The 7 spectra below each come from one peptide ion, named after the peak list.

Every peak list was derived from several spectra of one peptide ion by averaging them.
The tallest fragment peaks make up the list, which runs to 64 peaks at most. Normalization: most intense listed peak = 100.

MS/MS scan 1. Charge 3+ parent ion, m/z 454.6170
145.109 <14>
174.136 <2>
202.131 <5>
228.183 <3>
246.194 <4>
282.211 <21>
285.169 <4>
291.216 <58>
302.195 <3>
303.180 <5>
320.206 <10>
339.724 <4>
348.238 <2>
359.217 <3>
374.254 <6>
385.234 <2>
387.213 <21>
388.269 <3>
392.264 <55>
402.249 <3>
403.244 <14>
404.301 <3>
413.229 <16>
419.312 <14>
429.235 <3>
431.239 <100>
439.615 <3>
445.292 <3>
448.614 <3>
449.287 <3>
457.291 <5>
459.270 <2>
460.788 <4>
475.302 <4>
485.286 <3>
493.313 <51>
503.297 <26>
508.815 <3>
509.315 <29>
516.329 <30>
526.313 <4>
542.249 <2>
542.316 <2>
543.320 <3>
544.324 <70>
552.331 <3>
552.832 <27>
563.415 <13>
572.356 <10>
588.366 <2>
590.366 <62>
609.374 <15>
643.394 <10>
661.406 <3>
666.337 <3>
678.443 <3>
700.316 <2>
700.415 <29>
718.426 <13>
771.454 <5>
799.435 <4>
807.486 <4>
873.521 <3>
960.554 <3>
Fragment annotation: 291.22 = y1 | 563.42 = y2 | 282.21 = y2^2+ | 678.44 = y3 | 339.72 = y3^2+ | 807.49 = y4 | 460.79 = y5^2+ | 509.32 = y6^2+ | 552.83 = y7^2+ | 799.44 = b6 | 448.61 = p-H2O^3+ | 145.11 = cleaved tag
Best hit: [iTRAQ4plex]-ISPIEDK[iTRAQ4plex]K[iTRAQ4plex]
Match probability: 99%
Theoretical neutral mass: 1360.8291 Da | Explained intensity: 22%

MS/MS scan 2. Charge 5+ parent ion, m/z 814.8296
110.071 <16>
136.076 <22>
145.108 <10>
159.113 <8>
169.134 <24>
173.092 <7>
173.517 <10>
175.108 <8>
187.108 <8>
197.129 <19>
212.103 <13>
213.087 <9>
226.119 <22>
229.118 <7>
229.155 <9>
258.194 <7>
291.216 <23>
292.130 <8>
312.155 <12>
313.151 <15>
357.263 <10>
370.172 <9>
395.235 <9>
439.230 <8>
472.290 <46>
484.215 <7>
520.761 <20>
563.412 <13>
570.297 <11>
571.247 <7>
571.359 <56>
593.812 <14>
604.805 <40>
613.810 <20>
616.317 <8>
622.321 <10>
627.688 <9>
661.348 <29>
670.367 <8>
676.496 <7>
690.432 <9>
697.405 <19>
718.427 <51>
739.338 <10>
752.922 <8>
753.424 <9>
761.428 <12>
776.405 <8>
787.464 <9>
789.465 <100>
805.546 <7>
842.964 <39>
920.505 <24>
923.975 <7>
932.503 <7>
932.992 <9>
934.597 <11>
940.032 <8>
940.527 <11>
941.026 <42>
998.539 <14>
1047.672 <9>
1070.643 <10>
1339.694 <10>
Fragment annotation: 291.22 = y1 | 563.41 = y2 | 676.50 = y3 | 805.55 = y4 | 1047.67 = y6 | 697.41 = y9^2+ | 761.43 = y10^2+ | 842.96 = y11^2+ | 941.03 = y13^2+ | 627.69 = y13^3+ | 998.54 = y14^2+ | 258.19 = b1 | 357.26 = b2 | 472.29 = b3 | 571.36 = b4 | 718.43 = b5 | 789.47 = b6 | 920.51 = b7 | 752.92 = y10-NH3^2+ | 932.50 = y13-NH3^2+ | 690.43 = a5 | 159.11 = internal SV-CO | 169.13 = internal PV-CO | 187.11 = internal SV | 197.13 = internal PV | 213.09 = internal DP | 226.12 = internal PQ | 229.12 = internal VE | 292.13 = internal YQ | 312.16 = internal VDP | 313.15 = internal PQS | 370.17 = internal PQSG | 484.22 = internal PQSGN | 571.25 = internal PQSGNS | 136.08 = immonium Y | 145.11 = cleaved tag | 753.42 = y10-NH3^2+ M+1 | 932.99 = y13-NH3^2+ M+1
Best hit: [iTRAQ4plex]-IVDVFAMPQSGNSVSVEAVDPVYQTNMLEELK[iTRAQ4plex]K[iTRAQ4plex]
Match probability: 99%
Theoretical neutral mass: 4069.1117 Da | Explained intensity: 69%

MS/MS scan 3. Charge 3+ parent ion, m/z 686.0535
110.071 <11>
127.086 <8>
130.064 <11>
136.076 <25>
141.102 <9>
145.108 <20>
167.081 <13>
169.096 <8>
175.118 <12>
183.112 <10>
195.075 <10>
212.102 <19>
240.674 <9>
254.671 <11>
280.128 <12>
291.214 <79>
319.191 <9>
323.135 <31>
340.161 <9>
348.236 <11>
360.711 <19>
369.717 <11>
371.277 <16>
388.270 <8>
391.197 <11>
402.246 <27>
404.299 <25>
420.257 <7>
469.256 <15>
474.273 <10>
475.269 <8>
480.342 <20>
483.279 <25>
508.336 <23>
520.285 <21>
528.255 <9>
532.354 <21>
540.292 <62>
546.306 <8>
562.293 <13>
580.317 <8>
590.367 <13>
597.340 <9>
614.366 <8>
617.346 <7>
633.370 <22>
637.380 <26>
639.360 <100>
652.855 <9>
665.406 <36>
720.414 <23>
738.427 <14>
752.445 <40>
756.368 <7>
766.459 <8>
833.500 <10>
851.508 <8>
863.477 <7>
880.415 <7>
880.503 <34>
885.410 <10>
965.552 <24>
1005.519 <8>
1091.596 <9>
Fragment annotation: 175.12 = y1 | 469.26 = y3 | 540.29 = y4 | 639.36 = y5 | 752.45 = y6 | 880.50 = y7 | 1091.60 = y9 | 546.31 = y9^2+ | 371.28 = b2 | 508.34 = b3 | 254.67 = b3^2+ | 637.38 = b4 | 319.19 = b4^2+ | 738.43 = b5 | 369.72 = b5^2+ | 851.51 = b6 | 965.55 = b7 | 483.28 = b7^2+ | 652.86 = b10^2+ | 863.48 = y7-NH3 | 720.41 = b5-H2O | 360.71 = b5-H2O^2+ | 833.50 = b6-H2O | 474.27 = b7-H2O^2+ | 580.32 = b9-NH3^2+ | 480.34 = a3 | 212.10 = internal NP | 340.16 = internal PNQ | 110.07 = immonium H | 145.11 = cleaved tag
Best hit: [iTRAQ4plex]-LLHETLNPNQLVAFFR
Match probability: 99%
Theoretical neutral mass: 2055.1387 Da | Explained intensity: 54%

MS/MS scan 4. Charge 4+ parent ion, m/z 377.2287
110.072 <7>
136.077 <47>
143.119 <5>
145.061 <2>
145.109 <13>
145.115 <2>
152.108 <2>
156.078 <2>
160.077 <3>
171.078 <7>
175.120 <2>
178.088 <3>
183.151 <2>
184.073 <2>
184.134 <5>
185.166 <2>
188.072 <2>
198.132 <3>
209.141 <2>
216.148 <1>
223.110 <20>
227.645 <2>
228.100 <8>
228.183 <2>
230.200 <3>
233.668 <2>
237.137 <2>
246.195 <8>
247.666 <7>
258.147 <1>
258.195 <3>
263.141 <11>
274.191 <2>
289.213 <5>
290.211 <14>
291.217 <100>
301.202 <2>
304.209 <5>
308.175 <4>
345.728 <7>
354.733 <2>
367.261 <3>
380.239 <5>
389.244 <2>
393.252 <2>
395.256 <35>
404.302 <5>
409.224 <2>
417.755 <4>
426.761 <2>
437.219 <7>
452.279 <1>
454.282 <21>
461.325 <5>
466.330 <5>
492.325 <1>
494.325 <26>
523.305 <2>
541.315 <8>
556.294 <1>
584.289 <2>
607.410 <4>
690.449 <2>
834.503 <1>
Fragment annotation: 291.22 = y1 | 454.28 = y2 | 227.65 = y2^2+ | 541.32 = y3 | 258.20 = b1 | 395.26 = b2 | 198.13 = b2^2+ | 494.33 = b3 | 247.67 = b3^2+ | 607.41 = b4 | 304.21 = b4^2+ | 354.73 = b5^2+ | 426.76 = b7^2+ | 274.19 = y1-NH3 | 523.31 = y3-H2O | 690.45 = b5-H2O | 345.73 = b5-H2O^2+ | 389.24 = b6-H2O^2+ | 834.50 = b7-H2O | 417.76 = b7-H2O^2+ | 230.20 = a1 | 367.26 = a2 | 466.33 = a3 | 145.06 = internal SG | 209.14 = internal HV-CO | 237.14 = internal HV | 258.15 = internal SGL | 110.07 = immonium H | 136.08 = immonium Y | 145.11 = cleaved tag
Best hit: [iTRAQ4plex]-LHVITSGLSYK[iTRAQ4plex]
Match probability: 99%
Theoretical neutral mass: 1504.8857 Da | Explained intensity: 69%

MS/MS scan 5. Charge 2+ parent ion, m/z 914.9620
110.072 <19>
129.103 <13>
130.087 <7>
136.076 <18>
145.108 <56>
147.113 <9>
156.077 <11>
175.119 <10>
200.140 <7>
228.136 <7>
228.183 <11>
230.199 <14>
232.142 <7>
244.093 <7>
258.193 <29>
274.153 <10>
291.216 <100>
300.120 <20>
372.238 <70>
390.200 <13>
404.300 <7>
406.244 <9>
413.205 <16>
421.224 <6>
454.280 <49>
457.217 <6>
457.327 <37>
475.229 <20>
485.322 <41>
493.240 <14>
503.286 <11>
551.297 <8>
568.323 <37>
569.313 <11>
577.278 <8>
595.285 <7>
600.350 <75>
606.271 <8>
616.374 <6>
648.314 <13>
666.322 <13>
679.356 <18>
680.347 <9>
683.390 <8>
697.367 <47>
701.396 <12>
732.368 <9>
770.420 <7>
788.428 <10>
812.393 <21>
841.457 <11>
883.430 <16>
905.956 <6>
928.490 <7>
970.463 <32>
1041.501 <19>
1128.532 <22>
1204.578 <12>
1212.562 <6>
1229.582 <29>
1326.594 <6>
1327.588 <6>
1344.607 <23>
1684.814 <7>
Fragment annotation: 291.22 = y1 | 454.28 = y2 | 568.32 = y3 | 697.37 = y4 | 812.39 = y5 | 883.43 = y6 | 970.46 = y7 | 1041.50 = y8 | 1128.53 = y9 | 1229.58 = y10 | 1344.61 = y11 | 258.19 = b1 | 372.24 = b2 | 485.32 = b3 | 600.35 = b4 | 701.40 = b5 | 788.43 = b6 | 551.30 = y3-NH3 | 679.36 = y4-H2O | 1212.56 = y10-NH3 | 1326.59 = y11-H2O | 1327.59 = y11-NH3 | 683.39 = b5-H2O | 770.42 = b6-H2O | 841.46 = b7-H2O | 928.49 = b8-H2O | 230.20 = a1 | 457.33 = a3 | 905.96 = p-H2O^2+ | 200.14 = internal NI-CO | 228.14 = internal NI | 244.09 = internal EN | 136.08 = immonium Y | 145.11 = cleaved tag
Best hit: [iTRAQ4plex]-LNIDTSASADENYK[iTRAQ4plex]
Match probability: 99%
Theoretical neutral mass: 1827.9094 Da | Explained intensity: 73%

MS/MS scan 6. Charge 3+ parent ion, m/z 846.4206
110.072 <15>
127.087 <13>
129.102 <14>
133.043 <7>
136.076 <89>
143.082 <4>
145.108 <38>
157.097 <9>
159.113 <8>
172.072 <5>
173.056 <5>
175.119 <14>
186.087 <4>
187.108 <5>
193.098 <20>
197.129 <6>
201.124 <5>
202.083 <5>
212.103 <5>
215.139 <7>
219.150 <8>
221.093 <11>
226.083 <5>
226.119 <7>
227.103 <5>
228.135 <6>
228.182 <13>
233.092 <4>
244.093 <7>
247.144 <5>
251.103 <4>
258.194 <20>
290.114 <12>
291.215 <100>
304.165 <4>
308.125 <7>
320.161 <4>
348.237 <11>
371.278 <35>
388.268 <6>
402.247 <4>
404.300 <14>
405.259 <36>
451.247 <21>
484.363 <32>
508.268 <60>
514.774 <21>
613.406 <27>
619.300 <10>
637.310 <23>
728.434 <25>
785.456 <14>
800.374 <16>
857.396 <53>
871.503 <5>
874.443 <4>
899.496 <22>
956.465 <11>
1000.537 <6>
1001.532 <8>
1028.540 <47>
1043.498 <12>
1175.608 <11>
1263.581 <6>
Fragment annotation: 291.22 = y1 | 451.25 = y2 | 508.27 = y3 | 637.31 = y4 | 800.37 = y5 | 857.40 = y6 | 956.47 = y7 | 1043.50 = y8 | 1263.58 = y10 | 258.19 = b1 | 371.28 = b2 | 484.36 = b3 | 613.41 = b4 | 728.43 = b5 | 785.46 = b6 | 899.50 = b7 | 1028.54 = b8 | 1175.61 = b9 | 619.30 = y4-H2O | 871.50 = a7 | 1000.54 = a8 | 129.10 = internal VG-CO | 157.10 = internal VG | 159.11 = internal SV-CO | 172.07 = internal GN | 173.06 = internal DG | 187.11 = internal SV | 193.10 = internal GY-CO | 219.15 = internal FV-CO | 221.09 = internal GY | 226.08 = internal NE-H2O | 233.09 = internal YS-H2O | 244.09 = internal NE | 247.14 = internal FV | 251.10 = internal YS | 290.11 = internal GYS-H2O | 304.17 = internal FVG | 308.13 = internal GYS | 320.16 = internal VGY | 133.04 = immonium C(cam) | 136.08 = immonium Y | 145.11 = cleaved tag
Best hit: [iTRAQ4plex]-LILEDGNEFVGYSVGYEGC[Carbamidomethyl]K[iTRAQ4plex]
Match probability: 99%
Theoretical neutral mass: 2536.2399 Da | Explained intensity: 80%

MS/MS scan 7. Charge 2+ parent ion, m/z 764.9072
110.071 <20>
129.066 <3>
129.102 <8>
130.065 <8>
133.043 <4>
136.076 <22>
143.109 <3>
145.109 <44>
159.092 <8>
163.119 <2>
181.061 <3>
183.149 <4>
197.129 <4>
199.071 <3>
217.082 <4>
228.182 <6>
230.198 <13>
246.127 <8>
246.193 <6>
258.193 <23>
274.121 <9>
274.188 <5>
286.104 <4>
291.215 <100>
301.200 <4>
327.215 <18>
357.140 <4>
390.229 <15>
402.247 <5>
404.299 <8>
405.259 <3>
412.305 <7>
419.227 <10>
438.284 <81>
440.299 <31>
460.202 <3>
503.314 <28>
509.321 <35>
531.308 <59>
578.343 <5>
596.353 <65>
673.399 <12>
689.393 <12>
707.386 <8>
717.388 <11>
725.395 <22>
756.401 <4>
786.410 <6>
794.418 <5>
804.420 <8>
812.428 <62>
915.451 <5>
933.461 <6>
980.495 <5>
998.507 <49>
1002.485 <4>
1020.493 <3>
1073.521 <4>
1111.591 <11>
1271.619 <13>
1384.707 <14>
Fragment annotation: 291.22 = y1 | 438.28 = y2 | 509.32 = y3 | 596.35 = y4 | 725.40 = y5 | 812.43 = y6 | 998.51 = y7 | 1111.59 = y8 | 1271.62 = y9 | 258.19 = b1 | 531.31 = b3 | 717.39 = b4 | 804.42 = b5 | 933.46 = b6 | 1020.49 = b7 | 274.19 = y1-NH3 | 578.34 = y4-H2O | 707.39 = y5-H2O | 794.42 = y6-H2O | 980.50 = y7-H2O | 786.41 = b5-H2O | 915.45 = b6-H2O | 1002.49 = b7-H2O | 1073.52 = b8-H2O | 230.20 = a1 | 390.23 = a2 | 503.31 = a3 | 689.39 = a4 | 756.40 = p-NH3^2+ | 199.07 = internal SE-H2O | 217.08 = internal SE | 246.13 = internal C[Carbamidomethyl]I-CO | 274.12 = internal C[Carbamidomethyl]I | 460.20 = internal C[Carbamidomethyl]IW | 133.04 = immonium C(cam) | 159.09 = immonium W | 145.11 = cleaved tag
Best hit: [iTRAQ4plex]-LC[Carbamidomethyl]IWSESAFK[iTRAQ4plex]
Match probability: 99%
Theoretical neutral mass: 1527.7999 Da | Explained intensity: 78%

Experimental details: The sample under study is from Plasmodium falciparum. The spectra were recorded with HCD fragmentation.